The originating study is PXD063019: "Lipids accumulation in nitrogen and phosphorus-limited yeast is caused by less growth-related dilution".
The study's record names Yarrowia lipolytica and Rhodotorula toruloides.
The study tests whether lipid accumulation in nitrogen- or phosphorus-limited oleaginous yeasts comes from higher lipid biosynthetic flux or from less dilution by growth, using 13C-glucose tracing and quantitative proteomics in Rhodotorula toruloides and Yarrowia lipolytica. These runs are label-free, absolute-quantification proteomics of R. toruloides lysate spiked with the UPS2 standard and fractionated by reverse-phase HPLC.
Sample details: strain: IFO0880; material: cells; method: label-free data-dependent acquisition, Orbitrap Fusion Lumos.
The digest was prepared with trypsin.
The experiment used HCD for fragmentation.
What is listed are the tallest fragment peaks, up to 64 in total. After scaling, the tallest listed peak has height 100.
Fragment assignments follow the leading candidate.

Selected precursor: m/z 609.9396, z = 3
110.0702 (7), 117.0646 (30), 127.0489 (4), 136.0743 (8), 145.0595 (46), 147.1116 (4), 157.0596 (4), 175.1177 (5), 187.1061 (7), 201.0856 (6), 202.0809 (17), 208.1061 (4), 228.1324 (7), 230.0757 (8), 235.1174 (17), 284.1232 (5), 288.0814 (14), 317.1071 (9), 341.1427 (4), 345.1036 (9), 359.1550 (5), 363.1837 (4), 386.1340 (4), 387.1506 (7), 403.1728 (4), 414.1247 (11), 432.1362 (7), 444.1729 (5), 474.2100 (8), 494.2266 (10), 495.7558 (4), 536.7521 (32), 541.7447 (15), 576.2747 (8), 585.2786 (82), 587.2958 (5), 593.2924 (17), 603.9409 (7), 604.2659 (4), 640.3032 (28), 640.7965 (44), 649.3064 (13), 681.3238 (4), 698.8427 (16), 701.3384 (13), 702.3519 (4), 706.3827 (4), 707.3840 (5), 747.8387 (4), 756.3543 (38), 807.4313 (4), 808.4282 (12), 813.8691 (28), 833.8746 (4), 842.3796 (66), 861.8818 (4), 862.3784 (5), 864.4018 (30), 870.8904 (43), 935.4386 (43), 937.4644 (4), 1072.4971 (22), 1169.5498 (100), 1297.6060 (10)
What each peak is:
| m/z | ion |
|---|---|
| 1169.55 | y9 |
| 585.28 | y9++ |
| 842.38 | y14++ |
| 145.06 | b2 |
| 640.80 | y10-NH3++ |
| 935.44 | y7 |
| 870.89 | y15++ |
| 756.35 | y12++ |
| 536.75 | y8++ |
| 117.06 | a2 |
| 864.40 | y6 |
| 813.87 | y13++ |
| 1072.50 | y8 |
| 202.08 | b3 |
| 235.12 | int(PH) |
| 698.84 | y11++ |
| 288.08 | int(GDD) |
| 701.34 | y5 |
| 649.31 | y10++ |
| 414.12 | b5-H2O |
| 1297.61 | y10 |
| 345.10 | int(GGDD) |
| 317.11 | b4 |
| 136.07 | Y immonium |
| 474.21 | y3 |
| 230.08 | int(GGD) |
| 228.13 | int(VQ) |
| 387.15 | int(GDDV) |
| 432.14 | b5 |
| 603.94 | p-H2O+++ |
| 110.07 | H immonium |
| 862.38 | y15-NH3++ |
| 175.12 | y1 |
| 587.30 | y4 |
| 747.84 | y12-NH3++ |
| 403.17 | y2 |
| 127.05 | b2-H2O |
| 861.88 | y15-H2O++ |
| 604.27 | p-NH3+++ |
Leading candidate: SGGDDVQPHAYNLAC(+125.05)R
Certainty: 99%
Modified residues: N-ethylmaleimide on C15
Elemental formula: C76H114N24O27S
Mass error: -2.0 ppm
Intensity explained: 83%
Bond coverage: 15 of 15
Source protein: chitin synthase (FGENESH: predicted gene_1.126, A0A0K3C723)
Residues: 90-105
Measured neutral mass: 1826.797 Da
Order not shown by the fragments: none